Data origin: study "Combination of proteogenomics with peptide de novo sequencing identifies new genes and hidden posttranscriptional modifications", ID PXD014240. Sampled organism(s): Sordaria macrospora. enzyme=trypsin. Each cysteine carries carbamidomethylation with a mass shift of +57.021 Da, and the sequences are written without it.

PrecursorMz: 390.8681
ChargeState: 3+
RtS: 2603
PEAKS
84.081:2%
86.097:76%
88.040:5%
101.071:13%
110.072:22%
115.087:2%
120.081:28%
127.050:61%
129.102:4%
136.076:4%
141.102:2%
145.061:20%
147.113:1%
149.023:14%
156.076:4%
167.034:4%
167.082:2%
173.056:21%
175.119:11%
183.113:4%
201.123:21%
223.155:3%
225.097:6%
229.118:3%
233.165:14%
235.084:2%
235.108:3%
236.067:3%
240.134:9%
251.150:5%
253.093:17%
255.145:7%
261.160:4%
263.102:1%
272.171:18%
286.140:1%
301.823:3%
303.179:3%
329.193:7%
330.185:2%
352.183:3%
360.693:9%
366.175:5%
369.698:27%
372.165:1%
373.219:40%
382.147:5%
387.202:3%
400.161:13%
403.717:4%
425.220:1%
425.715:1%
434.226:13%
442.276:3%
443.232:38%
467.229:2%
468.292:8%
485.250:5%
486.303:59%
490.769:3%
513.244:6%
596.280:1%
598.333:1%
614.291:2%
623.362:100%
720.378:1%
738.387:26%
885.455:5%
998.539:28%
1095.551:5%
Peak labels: 86.10 immonium L/I, 88.04 immonium D, 110.07 immonium H, 120.08 immonium F, 145.06 a2, 173.06 b2, 175.12 y1, 201.12 int(DL-CO), 223.16 int(HL-CO), 225.10 int(DH-CO), 229.12 int(DL), 233.17 int(LF-CO), 235.11 int(FD-CO), 251.15 int(HL), 253.09 int(DH), 255.15 y2-NH3, 261.16 int(LF), 263.10 int(FD), 272.17 y2, 286.14 b3, 303.18 y5-H2O²⁺, 360.69 y6-H2O²⁺, 366.18 int(DHL), 369.70 y6²⁺, 373.22 y3, 400.16 int(FDH), 434.23 y7-H2O²⁺, 443.23 y7²⁺, 468.29 y4-H2O, 486.30 y4, 490.77 y8-H2O²⁺, 513.24 int(LFDH), 623.36 y5, 720.38 y6-H2O, 738.39 y6, 885.46 y7, 998.54 y8, 1095.55 y9-H2O
Leading candidate: GDLFDHLTPR (0.99)
Monoisotopic mass: 1169.5829 Da
Error: -0.4 ppm
Share of listed intensity explained: 79%
Cleavages seen: 8 of 9
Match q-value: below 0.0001
Organism: Sordaria macrospora